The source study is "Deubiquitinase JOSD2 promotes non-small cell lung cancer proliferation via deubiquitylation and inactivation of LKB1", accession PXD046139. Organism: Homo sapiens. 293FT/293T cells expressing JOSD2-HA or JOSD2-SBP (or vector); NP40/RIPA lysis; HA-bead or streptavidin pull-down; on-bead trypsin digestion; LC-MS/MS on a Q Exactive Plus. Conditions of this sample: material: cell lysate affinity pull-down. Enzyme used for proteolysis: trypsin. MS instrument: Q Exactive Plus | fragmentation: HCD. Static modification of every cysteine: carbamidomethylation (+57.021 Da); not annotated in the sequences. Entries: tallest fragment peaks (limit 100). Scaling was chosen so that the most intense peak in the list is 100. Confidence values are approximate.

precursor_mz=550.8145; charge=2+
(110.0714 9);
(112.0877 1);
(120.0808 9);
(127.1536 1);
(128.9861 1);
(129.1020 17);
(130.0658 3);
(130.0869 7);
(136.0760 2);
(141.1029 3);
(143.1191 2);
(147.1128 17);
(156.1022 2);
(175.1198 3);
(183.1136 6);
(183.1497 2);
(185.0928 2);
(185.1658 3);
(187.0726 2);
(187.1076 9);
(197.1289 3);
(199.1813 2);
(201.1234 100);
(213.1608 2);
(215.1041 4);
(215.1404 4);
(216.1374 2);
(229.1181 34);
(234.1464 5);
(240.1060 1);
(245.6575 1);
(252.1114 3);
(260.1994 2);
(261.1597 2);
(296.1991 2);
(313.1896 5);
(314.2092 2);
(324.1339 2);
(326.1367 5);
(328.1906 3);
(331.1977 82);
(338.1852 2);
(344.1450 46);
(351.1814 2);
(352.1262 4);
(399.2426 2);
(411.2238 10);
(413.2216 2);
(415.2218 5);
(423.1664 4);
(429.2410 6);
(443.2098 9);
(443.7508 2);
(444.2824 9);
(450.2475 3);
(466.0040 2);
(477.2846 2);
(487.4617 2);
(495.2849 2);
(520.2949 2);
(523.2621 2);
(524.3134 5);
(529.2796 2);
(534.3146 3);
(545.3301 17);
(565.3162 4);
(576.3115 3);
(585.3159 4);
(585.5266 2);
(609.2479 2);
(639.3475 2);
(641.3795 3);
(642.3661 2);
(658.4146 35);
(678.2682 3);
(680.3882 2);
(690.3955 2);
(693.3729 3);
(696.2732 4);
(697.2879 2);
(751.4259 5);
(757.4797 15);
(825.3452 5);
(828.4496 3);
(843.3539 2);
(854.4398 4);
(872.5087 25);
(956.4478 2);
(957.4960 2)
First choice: DLDVITIPSK
Certainty: secure, 99%
Modifications: none
Formula: C49H85N11O17
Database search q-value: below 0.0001
Residues the ladder does not order: D1-L2
Fragment matches: 147.1128 is y1 | 234.1464 is y2 | 331.1977 is y3 | 444.2824 is y4 | 545.3301 is y5 | 658.4146 is y6 | 757.4797 is y7 | 872.5087 is y8 | 229.1181 is b2 | 344.1450 is b3 | 443.2098 is b4 | 129.1020 is y1-H2O | 130.0869 is y1-NH3 | 216.1374 is y2-H2O | 313.1896 is y3-H2O | 326.1367 is b3-H2O | 201.1234 is a2 | 415.2218 is a4 | 185.0928 is internal-PS | 185.1658 is internal-VI-CO | 187.1076 is internal-DV-CO | 197.1289 is internal-IT-H2O | 213.1608 is internal-VI | 215.1041 is internal-DV | 215.1404 is internal-IT | 296.1991 is internal-VIT-H2O | 314.2092 is internal-VIT